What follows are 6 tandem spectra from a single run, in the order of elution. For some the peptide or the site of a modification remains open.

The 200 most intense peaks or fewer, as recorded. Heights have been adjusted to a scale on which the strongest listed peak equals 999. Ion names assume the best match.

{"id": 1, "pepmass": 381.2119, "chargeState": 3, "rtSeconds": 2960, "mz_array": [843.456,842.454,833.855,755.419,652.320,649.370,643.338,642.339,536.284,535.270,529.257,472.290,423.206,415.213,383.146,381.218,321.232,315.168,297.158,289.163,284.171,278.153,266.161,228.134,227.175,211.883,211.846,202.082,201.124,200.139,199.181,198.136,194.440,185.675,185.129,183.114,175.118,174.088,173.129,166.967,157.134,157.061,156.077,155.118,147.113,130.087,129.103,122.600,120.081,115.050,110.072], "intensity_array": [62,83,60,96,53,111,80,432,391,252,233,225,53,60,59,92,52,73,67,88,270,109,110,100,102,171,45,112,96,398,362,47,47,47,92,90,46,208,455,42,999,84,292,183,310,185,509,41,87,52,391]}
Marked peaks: 147.113 y1, 284.171 y2, 415.213 y3, 529.257 y4, 642.339 y5, 755.419 y6, 842.454 y7, 185.129 b2, 129.103 y1-H2O, 130.087 y1-NH3, 266.161 y2-H2O, 157.134 a2, 297.158 LNS-H2O internal, 315.168 LNS internal, 110.072 H immonium, 643.338 y5 isotope, 843.456 y7 isotope
Putative peptide: ALNSLLNMHK selected as M+1
Match probability: 0.99
Organism: Clostridioides difficile

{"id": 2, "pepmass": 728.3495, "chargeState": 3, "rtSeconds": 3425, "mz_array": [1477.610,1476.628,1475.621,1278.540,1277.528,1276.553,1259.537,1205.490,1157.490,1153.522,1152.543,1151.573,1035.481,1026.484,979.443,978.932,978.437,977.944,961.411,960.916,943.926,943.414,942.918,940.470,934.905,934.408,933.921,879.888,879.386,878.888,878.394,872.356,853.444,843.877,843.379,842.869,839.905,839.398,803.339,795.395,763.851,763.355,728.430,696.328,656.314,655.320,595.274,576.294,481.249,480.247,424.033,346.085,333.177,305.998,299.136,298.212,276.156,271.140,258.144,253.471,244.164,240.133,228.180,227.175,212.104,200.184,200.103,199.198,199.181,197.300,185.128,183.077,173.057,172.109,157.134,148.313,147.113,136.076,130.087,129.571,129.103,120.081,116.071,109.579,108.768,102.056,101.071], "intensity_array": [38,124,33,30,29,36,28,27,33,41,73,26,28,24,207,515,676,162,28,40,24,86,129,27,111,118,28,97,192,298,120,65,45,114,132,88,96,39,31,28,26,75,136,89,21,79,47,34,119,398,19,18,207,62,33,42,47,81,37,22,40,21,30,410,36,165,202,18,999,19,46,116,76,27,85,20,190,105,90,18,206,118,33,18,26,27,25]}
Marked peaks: 147.113 y1, 276.156 y2, 333.177 y3, 480.247 y4, 595.274 y5, 696.328 y6, 795.395 y7, 1152.543 y10, 842.869 y14++, 878.394 y15++, 977.944 y17++, 227.175 b2, 298.212 b3, 129.103 y1-H2O, 130.087 y1-NH3, 258.144 y2-H2O, 933.921 y16-NH3++, 199.181 a2, 157.134 IA-CO internal, 172.109 AQ-CO internal, 185.128 IA internal, 200.103 AQ internal, 271.140 AQA internal, 101.071 Q immonium, 102.056 E immonium, 120.081 F immonium, 200.184 a2 isotope, 228.180 b2 isotope, 481.249 y4 isotope, 878.888 y15++ isotope, 879.386 y15++ 2nd isotope, 879.888 y15++ 3rd isotope
Putative peptide: LIAQAC(cam)TDRPEMVTDFGEK selected as M+2
Match probability: 0.85
Other possibilities: LIAQ(deam)AC(cam)TDRPEMVTDFGEK selected as M+1 (confidence 0.15)
Organism: Clostridioides difficile

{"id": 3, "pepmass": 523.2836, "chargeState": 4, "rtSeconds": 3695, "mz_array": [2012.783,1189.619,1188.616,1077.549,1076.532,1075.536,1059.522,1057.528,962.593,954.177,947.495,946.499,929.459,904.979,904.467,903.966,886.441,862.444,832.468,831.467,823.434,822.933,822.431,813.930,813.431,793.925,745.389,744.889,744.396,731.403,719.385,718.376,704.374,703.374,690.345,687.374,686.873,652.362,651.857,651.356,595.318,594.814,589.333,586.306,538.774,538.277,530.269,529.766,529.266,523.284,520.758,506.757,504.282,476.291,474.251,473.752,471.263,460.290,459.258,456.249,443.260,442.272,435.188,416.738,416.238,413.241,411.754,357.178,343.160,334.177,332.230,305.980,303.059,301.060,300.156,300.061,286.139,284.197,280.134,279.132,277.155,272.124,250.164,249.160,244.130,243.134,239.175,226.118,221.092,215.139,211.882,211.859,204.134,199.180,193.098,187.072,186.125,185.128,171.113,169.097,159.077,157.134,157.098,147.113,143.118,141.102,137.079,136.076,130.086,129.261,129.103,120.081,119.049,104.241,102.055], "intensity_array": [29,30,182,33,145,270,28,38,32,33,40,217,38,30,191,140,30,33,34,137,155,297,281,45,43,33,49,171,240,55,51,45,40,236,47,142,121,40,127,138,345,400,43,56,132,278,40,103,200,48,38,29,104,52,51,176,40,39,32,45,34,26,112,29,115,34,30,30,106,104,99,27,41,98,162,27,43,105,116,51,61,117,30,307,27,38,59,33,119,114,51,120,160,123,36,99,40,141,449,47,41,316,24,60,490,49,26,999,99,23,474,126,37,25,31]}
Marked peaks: 147.113 y1, 332.230 y2, 460.290 y3, 589.333 y4, 703.374 y5, 831.467 y6, 416.238 y6++, 946.499 y7, 473.752 y7++, 1075.536 y8, 538.277 y8++, 1188.616 y9, 594.814 y9++, 651.356 y10++, 686.873 y11++, 744.396 y12++, 793.925 y13++, 822.431 y14++, 903.966 y15++, 171.113 b2, 284.197 b3, 504.282 b5, 718.376 b7, 129.103 y1-H2O, 130.086 y1-NH3, 443.260 y3-NH3, 929.459 y7-NH3, 1057.528 y8-H2O, 529.266 y8-H2O++, 586.306 y9-NH3++, 813.431 y14-H2O++, 143.118 a2, 523.284 prec++++, 157.098 GV internal, 157.134 AL-CO internal, 159.077 DA-CO internal, 185.128 AL internal, 187.072 DA internal, 193.098 YG-CO internal, 215.139 IE-CO internal, 221.092 YG internal, 243.134 IE internal, 244.130 DK internal, 249.160 LY-CO internal, 272.124 GVD internal, 277.155 LY internal, 286.139 VDA internal, 300.156 DAL internal, 334.177 LYG internal, 343.160 GVDA internal, 413.241 DALI internal, 435.188 YGVD internal, 102.055 E immonium, 136.076 Y immonium, 137.079 Y immonium isotope, 250.164 LY-CO internal isotope, 416.738 y6++ isotope, 474.251 y7++ isotope, 529.766 y8-H2O++ isotope, 530.269 y8-H2O++ 2nd isotope, 538.774 y8++ isotope, 595.318 y9++ isotope, 651.857 y10++ isotope, 652.362 y10++ 2nd isotope, 687.374 y11++ isotope, 704.374 y5 isotope, 813.930 y14-H2O++ isotope, 822.933 y14++ isotope, 823.434 y14++ 2nd isotope, 832.468 y6 isotope, 904.467 y15++ isotope, 947.495 y7 isotope, 1076.532 y8 isotope, 1189.619 y9 isotope
Putative peptide: VALYGVDALIEDKNEQK(cam)K
Match probability: 0.75

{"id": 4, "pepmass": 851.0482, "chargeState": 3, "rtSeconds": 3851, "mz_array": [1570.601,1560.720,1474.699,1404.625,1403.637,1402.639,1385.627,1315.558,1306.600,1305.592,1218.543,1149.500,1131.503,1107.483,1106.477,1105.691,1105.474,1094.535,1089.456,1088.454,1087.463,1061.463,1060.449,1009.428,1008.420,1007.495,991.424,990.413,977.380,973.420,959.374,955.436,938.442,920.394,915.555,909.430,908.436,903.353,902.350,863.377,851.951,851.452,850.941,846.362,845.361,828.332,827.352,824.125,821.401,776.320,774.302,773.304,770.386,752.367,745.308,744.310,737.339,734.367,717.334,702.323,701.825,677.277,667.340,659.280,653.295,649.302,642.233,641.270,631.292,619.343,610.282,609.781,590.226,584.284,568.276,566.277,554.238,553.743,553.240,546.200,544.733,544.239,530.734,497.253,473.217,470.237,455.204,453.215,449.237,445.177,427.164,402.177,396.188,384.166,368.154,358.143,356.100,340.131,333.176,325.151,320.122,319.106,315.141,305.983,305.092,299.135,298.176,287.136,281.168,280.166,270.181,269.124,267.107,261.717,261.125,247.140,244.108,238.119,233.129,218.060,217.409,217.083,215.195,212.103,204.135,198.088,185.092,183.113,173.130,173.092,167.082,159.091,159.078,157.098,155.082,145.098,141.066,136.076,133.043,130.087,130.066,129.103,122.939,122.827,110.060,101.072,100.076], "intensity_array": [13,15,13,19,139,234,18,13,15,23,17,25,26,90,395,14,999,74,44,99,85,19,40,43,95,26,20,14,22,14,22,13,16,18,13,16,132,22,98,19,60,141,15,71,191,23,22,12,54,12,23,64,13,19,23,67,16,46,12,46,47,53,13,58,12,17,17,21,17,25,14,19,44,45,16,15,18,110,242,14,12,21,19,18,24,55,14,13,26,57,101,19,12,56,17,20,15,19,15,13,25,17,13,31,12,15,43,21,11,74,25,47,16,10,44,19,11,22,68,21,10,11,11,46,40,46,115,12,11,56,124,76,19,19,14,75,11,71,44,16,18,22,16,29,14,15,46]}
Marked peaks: 204.135 y2, 333.176 y3, 470.237 y4, 584.284 y5, 744.310 y6, 845.361 y7, 1008.420 y8, 1105.474 y9, 553.240 y9++, 1218.543 y10, 609.781 y10++, 1305.592 y11, 653.295 y11++, 1402.639 y12, 701.825 y12++, 737.339 y13++, 1560.720 y14, 173.092 b2, 863.377 b8, 920.394 b9, 991.424 b10, 1149.500 b12, 129.103 y1-H2O, 130.087 y1-NH3, 453.215 y4-NH3, 566.277 y5-H2O, 827.352 y7-H2O, 828.332 y7-NH3, 990.413 y8-H2O, 1087.463 y9-H2O, 1088.454 y9-NH3, 544.239 y9-H2O++, 544.733 y9-NH3++, 1385.627 y12-NH3, 155.082 b2-H2O, 212.103 b3-H2O, 546.200 b6-H2O, 659.280 b7-H2O, 973.420 b10-H2O, 1060.449 b11-H2O, 1131.503 b12-H2O, 1315.558 b14-H2O, 145.098 a2, 141.066 TG-H2O internal, 157.098 PS-CO internal, 159.078 TG internal, 167.082 PS-H2O internal, 185.092 PS internal, 218.060 GC(cam) internal, 233.129 PY-CO internal, 244.108 WG internal, 261.125 PY internal, 267.107 HE internal, 280.166 PSI-H2O internal, 287.136 GASA internal, 298.176 PSI internal, 305.092 GC(cam)S internal, 319.106 TGC(cam) internal, 402.177 WGAS internal, 773.304 PYTC(cam)NH internal, 133.043 C(cam) immonium, 136.076 Y immonium, 159.091 W immonium, 281.168 PSI-H2O internal isotope, 553.743 y9++ isotope, 610.282 y10++ isotope, 702.323 y12++ isotope, 745.308 y6 isotope, 774.302 PYTC(cam)NH internal isotope, 846.362 y7 isotope, 1009.428 y8 isotope, 1089.456 y9-NH3 isotope, 1106.477 y9 isotope, 1107.483 y9 2nd isotope, 1306.600 y11 isotope, 1403.637 y12 isotope
Putative peptide: ATGC(cam)SSIWGASAPSIPYTC(cam)NHEGK
Match probability: 0.99
Organism: Clostridioides difficile

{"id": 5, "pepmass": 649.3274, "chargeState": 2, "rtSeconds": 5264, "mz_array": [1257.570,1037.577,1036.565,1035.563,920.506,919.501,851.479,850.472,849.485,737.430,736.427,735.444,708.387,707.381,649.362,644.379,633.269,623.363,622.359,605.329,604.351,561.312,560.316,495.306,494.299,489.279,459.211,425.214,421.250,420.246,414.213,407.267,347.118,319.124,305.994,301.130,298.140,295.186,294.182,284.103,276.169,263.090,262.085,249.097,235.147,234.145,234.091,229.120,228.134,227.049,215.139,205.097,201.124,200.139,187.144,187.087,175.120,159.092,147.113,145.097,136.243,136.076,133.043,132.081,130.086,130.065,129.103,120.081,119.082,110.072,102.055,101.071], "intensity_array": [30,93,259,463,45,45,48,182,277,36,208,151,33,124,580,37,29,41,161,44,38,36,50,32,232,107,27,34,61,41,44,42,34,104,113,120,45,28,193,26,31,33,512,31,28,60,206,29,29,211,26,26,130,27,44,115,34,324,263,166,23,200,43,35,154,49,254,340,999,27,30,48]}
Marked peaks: 147.113 y1, 294.182 y2, 407.267 y3, 494.299 y4, 622.359 y5, 735.444 y6, 849.485 y7, 1035.563 y8, 262.085 b2, 129.103 y1-H2O, 130.086 y1-NH3, 604.351 y5-H2O, 605.329 y5-NH3, 234.091 a2, 200.139 NL-CO internal, 201.124 SL internal, 228.134 NL internal, 301.130 WN internal, 319.124 C(cam)W-CO internal, 347.118 C(cam)W internal, 414.213 WNL internal, 101.071 Q immonium, 120.081 F immonium, 133.043 C(cam) immonium, 159.092 W immonium, 263.090 b2 isotope, 295.186 y2 isotope, 495.306 y4 isotope, 623.363 y5 isotope, 1036.565 y8 isotope, 1037.577 y8 2nd isotope
Putative peptide: TC(cam)WNLQSLFK selected as M+1
Match probability: 0.99
Organism: Clostridioides difficile

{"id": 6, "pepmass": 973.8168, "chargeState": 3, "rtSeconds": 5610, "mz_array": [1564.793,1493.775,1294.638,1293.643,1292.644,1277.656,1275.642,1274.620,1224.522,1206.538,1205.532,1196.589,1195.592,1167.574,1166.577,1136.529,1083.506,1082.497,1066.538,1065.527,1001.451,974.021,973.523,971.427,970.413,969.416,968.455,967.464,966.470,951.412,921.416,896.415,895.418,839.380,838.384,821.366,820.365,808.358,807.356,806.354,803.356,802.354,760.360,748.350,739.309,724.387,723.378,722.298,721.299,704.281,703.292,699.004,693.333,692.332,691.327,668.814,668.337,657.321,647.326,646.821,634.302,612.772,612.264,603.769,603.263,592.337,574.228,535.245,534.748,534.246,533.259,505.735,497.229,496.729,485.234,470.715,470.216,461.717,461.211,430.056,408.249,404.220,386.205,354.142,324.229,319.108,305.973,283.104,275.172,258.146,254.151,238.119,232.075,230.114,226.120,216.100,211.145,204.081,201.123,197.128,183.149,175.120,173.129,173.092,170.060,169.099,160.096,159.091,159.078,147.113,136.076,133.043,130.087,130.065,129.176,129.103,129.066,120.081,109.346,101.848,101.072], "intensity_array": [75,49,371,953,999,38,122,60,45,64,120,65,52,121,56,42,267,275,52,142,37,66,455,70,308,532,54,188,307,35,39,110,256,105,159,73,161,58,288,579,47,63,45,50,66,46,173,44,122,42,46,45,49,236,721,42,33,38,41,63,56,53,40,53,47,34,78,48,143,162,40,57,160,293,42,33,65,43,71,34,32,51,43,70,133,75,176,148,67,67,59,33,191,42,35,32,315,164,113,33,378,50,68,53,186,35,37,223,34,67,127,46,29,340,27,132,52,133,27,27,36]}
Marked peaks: 147.113 y1, 275.172 y2, 404.220 y3, 533.259 y4, 634.302 y5, 691.327 y6, 806.354 y7, 969.416 y8, 1082.497 y9, 1195.592 y10, 1292.644 y11, 646.821 y11++, 232.075 b2, 319.108 b3, 739.309 b7, 838.384 b8, 129.103 y1-H2O, 130.087 y1-NH3, 258.146 y2-NH3, 386.205 y3-H2O, 951.412 y8-H2O, 1274.620 y11-H2O, 574.228 b6-H2O, 721.299 b7-H2O, 820.365 b8-H2O, 921.416 b9-H2O, 133.043 a1, 204.081 a2, 129.066 AG internal, 159.078 AS internal, 173.092 TA internal, 173.129 VT-CO internal, 183.149 LP-CO internal, 201.123 VT internal, 211.145 LP internal, 216.100 AGS internal, 230.114 TAG internal, 324.229 LPI internal, 101.072 Q immonium, 120.081 F immonium, 136.076 Y immonium, 647.326 y11++ isotope, 692.332 y6 isotope, 693.333 y6 2nd isotope, 722.298 b7-H2O isotope, 807.356 y7 isotope, 808.358 y7 2nd isotope, 821.366 b8-H2O isotope, 970.413 y8 isotope, 1083.506 y9 isotope, 1196.589 y10 isotope, 1293.643 y11 isotope, 1294.638 y11 2nd isotope
Putative peptide: C(cam)ASTATFVTAGSSLASLPILYN(deam)GTEEQK selected as M+2
Match probability: 0.90
Organism: Clostridioides difficile

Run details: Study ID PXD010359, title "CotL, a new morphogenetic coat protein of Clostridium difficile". Organism: Clostridioides difficile 630. The study characterises CotL, a spore coat protein of Clostridioides difficile needed for assembly of the spore coat and exosporium. Shotgun proteomics of purified spores was used to identify spore proteins. Only one run, from strain 630 spores, is deposited here. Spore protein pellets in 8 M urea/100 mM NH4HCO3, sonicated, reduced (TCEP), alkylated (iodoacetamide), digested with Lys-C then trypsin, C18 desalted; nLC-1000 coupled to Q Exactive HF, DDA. Recorded for this sample: strain: 630; material: spores; extract: total spore proteins, urea 8 M. The proteins underwent trypsin digestion. Spectra were acquired by HCD fragmentation; the instrument was Q Exactive HF.